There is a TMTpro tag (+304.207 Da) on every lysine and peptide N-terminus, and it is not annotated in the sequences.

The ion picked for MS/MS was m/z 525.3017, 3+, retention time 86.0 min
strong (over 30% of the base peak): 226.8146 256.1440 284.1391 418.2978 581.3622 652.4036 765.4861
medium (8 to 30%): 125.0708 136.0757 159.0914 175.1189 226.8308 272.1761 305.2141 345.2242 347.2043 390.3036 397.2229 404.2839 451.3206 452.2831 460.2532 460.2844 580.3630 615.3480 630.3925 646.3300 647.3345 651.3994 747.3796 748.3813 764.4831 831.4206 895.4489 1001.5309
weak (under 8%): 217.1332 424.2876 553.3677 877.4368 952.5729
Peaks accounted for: 175.1189 (y1+ +R); 347.2043 (y3+ +TA); 460.2844 (y4+ +L); 630.3925 (y6+ +GL); 452.2831 (b1+ +F); 615.3480 (b2+ +Y); 831.4206 (b4+ +TD); 1001.5309 (b6+ +LG); 424.2876 (a1+); 136.0757 (imm(Y)); 305.2141 (intact tag)
ID: FYTDLGLLTAR (99%)
Mods: only the fixed ones
Precursor mass error: -0.2 ppm
Intensity explained: 20%
Backbone bonds with an ion: 8 of 10
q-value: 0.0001
Source protein: Polyphosphate kinase (ppk, Q6MP55)
Protein's organism: Bdellovibrio bacteriovorus
Measured neutral mass: 1572.883 Da
Stretches of unproven order: T3-D4, T9-A10
Apparently also in the isolation window: LYPFTWDAVR (3+, m/z 524.62): 345.2242 (y3+); 460.2532 (y4+); 581.3622 (b2+); 646.3300 (y5+); 747.3796 (y6+)

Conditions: The sample derives from Bdellovibrio bacteriovorus HD100. Sample conditions: strain: HD100 and K-12 MG1655; material: cell pellet; genotype: wild type; medium: Ca/HEPES buffer. The protease here was trypsin. The instrument used was Orbitrap Fusion Lumos.